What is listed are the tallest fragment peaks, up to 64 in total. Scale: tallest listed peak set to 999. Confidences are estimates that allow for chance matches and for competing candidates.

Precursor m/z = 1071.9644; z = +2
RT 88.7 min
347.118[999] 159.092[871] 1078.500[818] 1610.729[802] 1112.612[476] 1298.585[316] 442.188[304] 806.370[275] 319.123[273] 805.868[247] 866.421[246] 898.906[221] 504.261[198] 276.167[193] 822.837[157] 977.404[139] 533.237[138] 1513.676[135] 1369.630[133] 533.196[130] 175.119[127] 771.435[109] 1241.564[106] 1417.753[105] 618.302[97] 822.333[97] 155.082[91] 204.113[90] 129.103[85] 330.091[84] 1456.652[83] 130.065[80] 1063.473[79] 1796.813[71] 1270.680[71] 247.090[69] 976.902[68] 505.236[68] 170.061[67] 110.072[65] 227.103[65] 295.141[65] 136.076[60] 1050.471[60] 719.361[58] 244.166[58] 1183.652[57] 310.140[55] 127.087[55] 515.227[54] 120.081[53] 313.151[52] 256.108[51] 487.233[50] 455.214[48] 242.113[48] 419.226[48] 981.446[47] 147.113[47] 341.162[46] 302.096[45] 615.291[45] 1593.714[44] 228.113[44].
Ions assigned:
175.12 → y1+
504.26 → y4+
618.30 → y5+
866.42 → y7+
981.45 → y8+
1078.50 → y9+
1241.56 → y10+
1298.59 → y11+
1369.63 → y12+
1456.65 → y13+
1513.68 → y14+
1610.73 → y15+
805.87 → y15++
1796.81 → y16+
898.91 → y16++
347.12 → b2+
533.20 → b3+
487.23 → y4-NH3+
1593.71 → y15-NH3+
319.12 → a2+
127.09 → int. PG-CO
155.08 → int. PG
242.11 → int. PGS
295.14 → int. TNP-H2O
313.15 → int. TNP
341.16 → int. WPG
533.24 → int. PGSAGY
120.08 → Imm-F
136.08 → Imm-Y
159.09 → Imm-W
806.37 → y15++ M+1
Suggested sequence: WC[Carbamidomethyl]WPGSAGYPDFTNPTMR
Certainty: 99%
Molecular formula: C97H131N25O27S2
Calculated monoisotopic mass: 2141.9088 Da
Backbone bonds with an ion: 13 of 17
Observed mass: 2141.914 Da
Residues the ladder does not order: W1-C2, F12-T13, P15-M17

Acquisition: Source species: Homo sapiens. Conditions of this sample: material: bladder tissue; method: LC-MS/MS, Q Exactive HF. Peptides were fragmented with HCD.